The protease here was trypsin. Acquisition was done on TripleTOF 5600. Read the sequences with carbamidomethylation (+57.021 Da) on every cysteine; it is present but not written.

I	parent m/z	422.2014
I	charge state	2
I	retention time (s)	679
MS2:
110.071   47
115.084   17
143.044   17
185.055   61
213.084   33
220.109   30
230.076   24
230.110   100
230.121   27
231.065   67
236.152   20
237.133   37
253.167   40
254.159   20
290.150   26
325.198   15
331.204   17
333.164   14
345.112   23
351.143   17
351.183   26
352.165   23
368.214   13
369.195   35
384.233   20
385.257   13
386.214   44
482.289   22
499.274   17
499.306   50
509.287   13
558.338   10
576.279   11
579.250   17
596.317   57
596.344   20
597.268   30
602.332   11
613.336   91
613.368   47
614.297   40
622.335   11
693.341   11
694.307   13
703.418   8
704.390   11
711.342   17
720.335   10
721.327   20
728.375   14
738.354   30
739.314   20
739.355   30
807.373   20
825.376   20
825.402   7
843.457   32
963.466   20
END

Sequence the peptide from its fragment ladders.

The neutral mass calculated from the precursor m/z 422.2014 and charge 2+ is 842.388 Da.

We read the y series from the C-terminus, starting from water plus a proton (19.018):
y2 230.110: +211.092 = a gap (could be N + P, in either order)
y3 386.214: +156.104 = R
y4 499.306: +113.092 = L/I
y5 613.336: +114.030 = N
y6 728.375: +115.039 = D
From the final y ion to the full peptide (MH+): 115.02 = D

b fragments, read from the N-terminus, starting with one proton (1.007):
b2 231.065: +230.058 = tentatively D + D
b3 345.112: +114.047 = N
b5 614.297: +269.185 = a gap (could be L/I + R, in either order)
b6 711.342: +97.045 = P
Taking water and the last b ion from MH+ leaves 114.04 = N

Peptide matched to the spectrum: DDNLRPN, computed mass 842.388 Da. The ladders do not distinguish L from I.

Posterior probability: 99%
Fragment ions: 213.084 (y2-NH3), 230.076 (int. DN), 230.110 (y2), 231.065 (b2), 254.159 (int. RP), 345.112 (b3), 368.214 (y3-H2O), 369.195 (y3-NH3), 384.233 (int. NLR), 386.214 (y3), 482.289 (y4-NH3), 499.274 (int. DNLR), 499.306 (y4), 596.317 (y5-NH3), 597.268 (b5-NH3), 613.336 (y5), 614.297 (b5), 693.341 (b6-H2O), 694.307 (b6-NH3), 711.342 (b6), 728.375 (y6)